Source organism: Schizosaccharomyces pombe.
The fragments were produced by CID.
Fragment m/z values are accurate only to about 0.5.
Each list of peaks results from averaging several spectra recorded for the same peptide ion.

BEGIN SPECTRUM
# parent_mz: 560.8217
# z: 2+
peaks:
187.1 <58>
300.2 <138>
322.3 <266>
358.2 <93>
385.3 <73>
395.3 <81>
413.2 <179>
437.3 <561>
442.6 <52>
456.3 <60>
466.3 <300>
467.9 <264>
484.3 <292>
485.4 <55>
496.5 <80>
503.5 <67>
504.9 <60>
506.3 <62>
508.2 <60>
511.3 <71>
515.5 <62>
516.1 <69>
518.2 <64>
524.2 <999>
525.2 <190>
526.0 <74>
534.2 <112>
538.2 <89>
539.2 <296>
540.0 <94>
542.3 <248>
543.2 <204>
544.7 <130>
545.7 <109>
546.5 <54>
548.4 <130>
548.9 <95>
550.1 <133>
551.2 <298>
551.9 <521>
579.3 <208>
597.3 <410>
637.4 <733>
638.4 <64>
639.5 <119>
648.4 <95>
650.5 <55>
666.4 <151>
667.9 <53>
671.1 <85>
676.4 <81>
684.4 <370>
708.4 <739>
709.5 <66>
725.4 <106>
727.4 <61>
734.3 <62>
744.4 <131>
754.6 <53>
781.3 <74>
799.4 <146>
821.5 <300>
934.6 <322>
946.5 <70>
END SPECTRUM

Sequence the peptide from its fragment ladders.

Neutral mass 1119.629 Da (precursor m/z 560.8217, 2+).

y series, reading in from the C-terminus, initial value water plus a proton (19.018):
y2 322.3: +303.3 = a gap (could be F + R, or M(+15.99) + R, in either order)
y3 437.3: +115.0 = D
y4 524.2: +86.9 = S
y5 637.4: +113.2 = L/I
y6 708.4: +71.0 = A
y7 821.5: +113.1 = L/I
y8 934.6: +113.1 = L/I
Gap from the last y ion to MH+: 186.0 = a gap (could be W, or A + D, or E + G, or S + V, in either order)

The b-ion series, read from the N-terminus, with a start of 1.007 (one proton):
b? 187.1: +186.1 = a gap (could be W, or A + D, or E + G, or S + V, in either order)
b? 300.2: +113.1 = L/I
b? 413.2: +113.0 = L/I
b? 484.3: +71.1 = A
b? 597.3: +113.0 = L/I
b? 684.4: +87.1 = S
b? 799.4: +115.0 = D
b? 946.5: +147.1 = F
MH+ less water exceeds the last b ion by 156.1, corresponding to R

These steps get as far as [gap 186.1]LLALSDFR, leaving the gaps open. L is written for L/I.

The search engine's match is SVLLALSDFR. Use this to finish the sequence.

186.1 Da is SV, whose residues add up to 186.100.
Peptide mass: 1119.629 Da (calculated).

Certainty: near certain
Matched peaks: b2 = 187.1, b3 = 300.2, y2 = 322.3, a4 = 385.3, b4-H2O = 395.3, b4 = 413.2, y3 = 437.3, a5 = 456.3, b5-H2O = 466.3, y8++ = 467.9, b5 = 484.3, b5 isotope = 485.4, y4-H2O = 506.3, y4 = 524.2, y4 isotope = 525.2, precursor-H2O++ = 551.9, b6-H2O = 579.3, b6 = 597.3, y5 = 637.4, y5 isotope = 638.4, b7-H2O = 666.4, b7 = 684.4, y6 = 708.4, y6 isotope = 709.5, b8 = 799.4, y7 = 821.5, y8 = 934.6, b9 = 946.5